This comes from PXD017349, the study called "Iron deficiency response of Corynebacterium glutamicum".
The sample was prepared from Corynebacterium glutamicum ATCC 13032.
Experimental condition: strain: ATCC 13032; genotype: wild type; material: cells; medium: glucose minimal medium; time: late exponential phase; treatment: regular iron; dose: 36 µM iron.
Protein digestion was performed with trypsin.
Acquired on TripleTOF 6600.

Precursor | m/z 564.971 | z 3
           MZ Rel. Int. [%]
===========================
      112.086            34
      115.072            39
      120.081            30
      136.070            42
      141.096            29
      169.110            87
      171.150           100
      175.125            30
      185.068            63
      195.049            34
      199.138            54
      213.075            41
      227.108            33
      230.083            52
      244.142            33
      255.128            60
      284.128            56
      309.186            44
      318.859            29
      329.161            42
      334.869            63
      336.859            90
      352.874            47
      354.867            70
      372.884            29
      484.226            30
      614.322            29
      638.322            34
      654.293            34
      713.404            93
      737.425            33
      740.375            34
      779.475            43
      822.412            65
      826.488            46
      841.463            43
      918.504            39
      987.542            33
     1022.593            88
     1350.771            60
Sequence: DNLGDRPVIVVRDPQ (high, 90%)
Mods: none
Elemental formula: C72H121N23O24
Explained intensity: 22%
Bonds covered: 6 of 14
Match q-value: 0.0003
From protein: Adenine phosphoribosyltransferase (apt, O87330)
Residues: 171-185
Protein's organism: Corynebacterium glutamicum
Observed mass: 1691.891 Da
Explained peaks: 227.108 is y2-NH3, 230.083 is b2, 614.322 is y5, 654.293 is b6-NH3, 713.404 is y6, 826.488 is y7, 1022.593 is y9, 1350.771 is y12